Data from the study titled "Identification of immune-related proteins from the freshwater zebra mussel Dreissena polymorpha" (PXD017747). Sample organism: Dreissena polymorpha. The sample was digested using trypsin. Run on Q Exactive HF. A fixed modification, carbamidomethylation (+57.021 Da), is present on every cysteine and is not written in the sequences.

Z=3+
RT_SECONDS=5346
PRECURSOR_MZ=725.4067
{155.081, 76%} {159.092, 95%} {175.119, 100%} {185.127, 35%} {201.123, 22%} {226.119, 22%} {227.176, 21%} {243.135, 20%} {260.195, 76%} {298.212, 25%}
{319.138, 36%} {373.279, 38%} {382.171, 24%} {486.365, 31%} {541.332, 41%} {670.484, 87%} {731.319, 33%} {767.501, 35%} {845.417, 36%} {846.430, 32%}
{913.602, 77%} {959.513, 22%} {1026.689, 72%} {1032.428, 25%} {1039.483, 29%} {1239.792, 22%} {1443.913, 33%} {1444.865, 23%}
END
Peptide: GPSGM(ox)WVGFNVIDKALLLLK
ID confidence: good, 90%
Molecular formula: C102H164N24O26S
Theoretical neutral mass: 2173.1969 Da
Mass error: +0.6 ppm
Bonds covered: 9 of 19
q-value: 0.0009
Residues whose order the peaks leave open: G1-P2, S3-V7, G8-F9, N10-V11, D13-K14, A15-L16, L19-K20
Peaks accounted for:
- y2, 260.20
- y3, 373.28
- y4, 486.37
- y6, 670.48
- y8, 913.60
- y9, 1026.69
- y11, 1239.79
- y13, 1443.91
- b2, 155.08
- b7, 731.32
- b5-CH4SO, 382.17
- b10-NH3, 1032.43
- AL internal, 185.13
- LL internal, 227.18
- ALL internal, 298.21
- GFN internal, 319.14
- immonium W, 159.09